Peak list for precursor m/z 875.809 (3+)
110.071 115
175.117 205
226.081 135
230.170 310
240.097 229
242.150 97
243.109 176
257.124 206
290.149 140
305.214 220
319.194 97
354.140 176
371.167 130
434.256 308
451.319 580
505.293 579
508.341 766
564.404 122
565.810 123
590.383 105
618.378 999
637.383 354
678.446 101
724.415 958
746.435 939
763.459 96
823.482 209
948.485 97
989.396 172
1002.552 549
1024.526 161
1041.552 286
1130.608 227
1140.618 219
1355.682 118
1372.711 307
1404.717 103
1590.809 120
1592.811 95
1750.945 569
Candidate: (tmtpro)-EAIQQQQNQLVW(diox)VSEGK(tmtpro), probability 90%
Formula: C102[13C]14H187N27[15N]4O37
Calculated mass: 2624.4055 Da
Share of listed intensity explained: 75%
Backbone bonds with an ion: 14 of 16
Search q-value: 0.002
From protein: Tight junction protein 1 (Tjp1, P39447)
Location: 788-804
Residues the ladder does not order: N8-Q9
Fragment ions: 451.319 is y1; 508.341 is y2; 637.383 is y3; 319.194 is y3^2; 724.415 is y4; 823.482 is y5; 1041.552 is y6; 1140.618 is y7; 434.256 is b1; 505.293 is b2; 618.378 is b3; 746.435 is b4; 1002.552 is b6; 1130.608 is b7; 1372.711 is b9; 1024.526 is y6-NH3; 1355.682 is b9-NH3; 590.383 is a3; 242.150 is internal-IQ; 243.109 is internal-QN; 257.124 is internal-QQ; 371.167 is internal-QQN; 305.214 is tag ion

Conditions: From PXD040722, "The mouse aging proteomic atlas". Sampled organism(s): Mus musculus. Experimental condition: strain: C57BL/6J; genotype: wild type; mixed in run: ages 6, 15, 24 and 30 months. Digestion protease: trypsin. MS used: Orbitrap Fusion Lumos.